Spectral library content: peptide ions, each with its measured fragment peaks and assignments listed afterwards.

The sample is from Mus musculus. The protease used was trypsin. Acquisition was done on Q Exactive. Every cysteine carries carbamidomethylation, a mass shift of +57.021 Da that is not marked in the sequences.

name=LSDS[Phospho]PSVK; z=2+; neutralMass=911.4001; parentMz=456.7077
125.107;4|129.102;13 [y(1)-18]|130.086;6 [y(1)-17]|136.062;15|139.087;7|147.113;8 [y(1)]
152.056;3|153.102;10|154.085;5|158.092;4|167.081;9|173.128;10 [a(2)]
175.119;14|181.097;13|185.091;3|195.112;2|201.123;6 [b(2)]|206.092;7
221.092;2|222.124;10|224.103;2|232.107;5|233.642;20|244.164;6
246.181;5 [y(2)]|250.095;2|250.118;50|252.062;12|265.058;5|268.128;2
268.154;2|272.171;10|303.177;6|309.191;2|310.176;3|315.671;4
320.101;5|336.183;3|336.677;15|348.096;8|349.686;4|352.198;3
358.198;27|365.667;4|369.224;27|402.243;5|407.184;6|412.254;2 [y(4)-18]
430.266;26 [y(4)]|448.268;2|449.252;3|466.277;100|481.278;3|499.286;11 [y(5)-98]
501.314;6|535.298;7|549.313;3|563.291;18|614.313;20 [y(6)-98]|615.352;5
626.327;3|632.349;7|701.344;24 [y(7)-98]|799.325;9 [y(7)]
Estimated confidence: 99%

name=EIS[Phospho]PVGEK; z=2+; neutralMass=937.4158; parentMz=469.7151
129.066;14|129.102;36 [y(1)-18]|130.086;32 [y(1)-17]|136.061;20|136.075;3|139.086;8
140.010;12|147.113;47 [y(1)]|152.056;8|155.080;2|156.076;2|167.081;12
169.133;10 [int. PV-28]|175.119;11|187.070;3 [int. GE]|197.128;39 [int. PV]|199.181;3|201.122;2
207.113;17|215.139;35 [a(2)]|225.102;2|225.123;15 [b(2)-18]|238.154;2|240.134;4
244.165;11|254.150;4 [int. PVG]|258.143;8 [y(2)-18]|265.154;3 [y(5)(2+)]|266.150;9|276.156;4 [y(2)]
294.145;10|298.142;2|299.664;4 [y(6)-98(2+)]|315.166;4 [y(3)-18]|333.176;100 [y(3)]|363.202;69
383.195;3 [int. PVGE]|391.197;71|409.217;4|411.720;7|432.245;34 [y(4)]|433.254;3
442.231;4|451.994;4|452.211;3|462.271;34|490.267;11|527.280;3
529.298;29 [y(5)]|547.289;8|580.312;10|598.319;22 [y(6)-98]|608.306;3|626.314;9
696.306;3|730.875;2
Estimated confidence: 99%

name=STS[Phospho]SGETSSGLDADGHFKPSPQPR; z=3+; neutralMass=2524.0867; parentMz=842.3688
129.102;11|136.062;43|143.082;8|152.057;25|161.092;7 [a(2)]|171.077;7 [b(2)-18]
175.119;12 [y(1)]|189.087;13 [b(2)]|196.072;21|210.087;5|214.082;28|240.098;21
258.108;6 [b(3)-98]|272.172;11 [y(2)]|282.107;4|297.119;5|312.049;13|315.129;4
325.114;6|327.129;4|330.059;15|342.155;4 [int. GHF]|343.125;10|345.141;6 [b(4)-98]
376.194;100|384.152;7|408.151;4|426.162;10|444.170;6|495.182;8
497.283;8 [y(4)]|513.193;14|575.809;17 [y(10)(2+)]|596.232;4|614.245;4|633.323;4 [y(11)(2+)]
668.841;16 [y(12)(2+)]|681.367;83 [y(6)]|703.388;17|726.357;15 [y(13)(2+)]|727.324;5|744.354;7
776.404;78|782.898;5 [y(14)(2+)]|793.918;7|801.365;5|809.464;23 [y(7)]|811.408;19 [y(15)(2+)]
854.924;22 [y(16)(2+)]|889.436;4 [y(17)-18(2+)]|898.439;29 [y(17)(2+)]|939.962;4 [y(18)-18(2+)]|948.961;30 [y(18)(2+)]|956.531;19 [y(8)]
1004.481;6 [y(19)-18(2+)]|1013.485;14 [y(19)(2+)]|1042.003;9 [y(20)(2+)]|1085.509;6 [y(21)(2+)]|1115.518;4|1150.609;20 [y(10)]
1216.563;4|1265.637;4 [y(11)]|1336.674;6 [y(12)]|1451.706;4 [y(13)]
Estimated confidence: 85%
Other contenders: S[Phospho]TSSGETSSGLDADGHFKPSPQPR - 5%; ST[Phospho]SSGETSSGLDADGHFKPSPQPR - 5%

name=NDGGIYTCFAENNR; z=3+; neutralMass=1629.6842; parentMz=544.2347
120.081;100 [immonium F]|129.102;7|130.065;3|130.086;6|133.043;6 [immonium C(cam)]|136.062;8
136.075;10 [immonium Y]|147.112;8|152.057;9|156.077;8|166.072;5|173.128;9
175.086;4|175.119;7 [y(1)]|184.071;3|195.087;3|200.138;4|201.123;3
212.065;3 [b(2)-18]|213.098;7|217.097;14|228.134;5 [int. GGI]|229.093;4|230.077;4 [b(2)]
234.123;8|245.092;10|260.196;2|262.118;16|314.114;3|315.167;3
331.141;5|344.119;5 [b(4)]|350.157;8|359.135;3|376.161;4|403.204;5 [y(3)]
411.130;2|429.210;3|461.183;3|464.202;4|472.762;3|494.789;15
503.785;5|524.220;3|532.246;9 [y(4)]|548.220;3|565.247;6|603.284;16 [y(5)]
661.287;3|662.266;6|679.292;11|680.286;5|701.397;3|728.384;3
729.386;5|750.351;9 [y(6)]|792.375;5|814.482;4|827.358;3|842.471;3
889.396;4|906.420;6|910.381;5 [y(7)]|1011.434;2 [y(8)]
Estimated confidence: 99%

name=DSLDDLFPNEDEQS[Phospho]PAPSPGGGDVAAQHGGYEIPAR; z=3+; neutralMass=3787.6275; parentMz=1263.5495
120.080;14 [immonium F]|129.101;27|136.061;41|136.074;11 [immonium Y]|138.054;31|147.112;15
152.056;13|168.065;25|173.128;13 [int. SL-28]|175.119;70 [y(1)]|199.107;15|201.122;30 [int. SL]
203.065;12 [b(2)]|204.085;25|226.117;11|227.099;18|229.117;25 [int. LD]|244.092;12 [int. NE]
259.092;14|274.186;81|276.100;13|298.140;44 [b(3)-18]|303.136;81|316.149;14 [b(3)]
343.167;10|343.208;100 [y(3)]|344.144;36 [int. LDD]|356.145;12|384.151;14 [int. PGGGD]|413.166;23 [b(4)-18]
428.035;15|431.176;35 [b(4)]|456.291;42 [y(4)]|457.192;25|459.173;11|500.320;11
526.252;15|528.191;28 [b(5)-18]|546.203;34 [b(5)]|553.370;50|585.214;13 [int. PNEDE]|648.253;10
659.288;33 [b(6)]|765.288;11|782.291;12|805.421;10 [y(7)]|862.438;71 [y(8)]|876.426;46 [y(18)(2+)]
881.396;21|968.467;26 [y(20)(2+)]|999.495;45 [y(9)]|1011.434;11|1052.506;25 [y(22)(2+)]|1127.552;26 [y(10)]
1198.590;32 [y(11)]|1269.629;35 [y(12)]|1368.693;35 [y(13)]|1443.659;23|1444.139;13|1572.594;22
1751.849;25 [y(18)]|1752.827;25|1935.919;24 [y(20)]|2104.018;13 [y(22)]
Estimated confidence: 99%